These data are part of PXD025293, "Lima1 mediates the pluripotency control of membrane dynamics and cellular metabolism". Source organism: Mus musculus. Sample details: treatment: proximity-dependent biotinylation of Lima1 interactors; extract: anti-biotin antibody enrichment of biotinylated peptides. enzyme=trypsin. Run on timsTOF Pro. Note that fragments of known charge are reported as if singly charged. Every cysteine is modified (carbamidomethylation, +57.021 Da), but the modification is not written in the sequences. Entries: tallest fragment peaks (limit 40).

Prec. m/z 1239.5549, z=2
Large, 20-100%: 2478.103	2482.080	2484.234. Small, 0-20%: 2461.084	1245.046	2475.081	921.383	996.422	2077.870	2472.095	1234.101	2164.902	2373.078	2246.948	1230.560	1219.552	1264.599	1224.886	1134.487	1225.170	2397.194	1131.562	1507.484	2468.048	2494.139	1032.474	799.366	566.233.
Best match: LVTSPCCIVTSTYGW(ox)TANM(ox)ER (35%)
Neutral mass: 2477.095 Da
Marked peaks: [(996.42, "y8+"), (2077.87, "y17+"), (2164.90, "y18+"), (1131.56, "b10+"), (921.38, "y7-H2O+"), (1230.56, "p-H2O++"), (2478.10, "p+")]